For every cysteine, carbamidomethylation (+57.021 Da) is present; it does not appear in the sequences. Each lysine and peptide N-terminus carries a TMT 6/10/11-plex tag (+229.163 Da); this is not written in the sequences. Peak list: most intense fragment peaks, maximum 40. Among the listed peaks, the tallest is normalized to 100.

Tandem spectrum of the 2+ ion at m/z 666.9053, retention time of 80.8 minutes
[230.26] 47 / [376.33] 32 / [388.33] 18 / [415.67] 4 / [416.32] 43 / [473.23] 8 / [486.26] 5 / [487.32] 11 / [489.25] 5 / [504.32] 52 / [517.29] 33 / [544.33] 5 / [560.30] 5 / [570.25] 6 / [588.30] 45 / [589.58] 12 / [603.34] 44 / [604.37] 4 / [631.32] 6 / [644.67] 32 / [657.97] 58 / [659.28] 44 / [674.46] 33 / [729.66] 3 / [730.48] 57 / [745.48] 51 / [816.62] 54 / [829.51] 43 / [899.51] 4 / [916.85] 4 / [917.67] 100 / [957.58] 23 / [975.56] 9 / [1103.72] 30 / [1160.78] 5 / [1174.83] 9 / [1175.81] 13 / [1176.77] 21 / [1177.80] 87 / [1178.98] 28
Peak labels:
376.33 y1 +K
504.32 y2 +Q
603.34 y3 +V
674.46 y4 +A
745.48 y5 +A
816.62 y6 +A
917.67 y7 +T
416.32 b1 +W
517.29 b2 +T
588.30 b3 +A
659.28 b4 +A
730.48 b5 +A
829.51 b6 +V
957.58 b7 +Q
486.26 y2-H2O
487.32 y2-NH3
899.51 y7-H2O
570.25 b3-H2O
388.33 a1
489.25 a2
560.30 a3
631.32 a4
657.97 precursor-H2O^2
604.37 y3+i
Hits:
* WTAAAVQK: 0.99
PTMs: only the fixed ones
Elemental formula: C56[13C]8H103N13[15N]2O15
Precursor mass error: -0.5 ppm
Cleavages seen: 7 of 7
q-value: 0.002
Protein: Ankyrin repeat protein (PAPYR_10338, A0ABQ8U654)
Protein positions: 378-385
Measured neutral mass: 1331.796 Da
Order not shown by the fragments: none

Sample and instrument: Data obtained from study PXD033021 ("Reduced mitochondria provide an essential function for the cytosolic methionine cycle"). The sample under study is from Paratrimastix pyriformis. Experimental condition: material: cells; tmt channels: differential centrifugation subcellular fractions (LOPIT). Peptides were produced with trypsin as the protease. Setup: Orbitrap Fusion, CID. Fragments were measured at unit resolution, so match them within 0.5 m/z.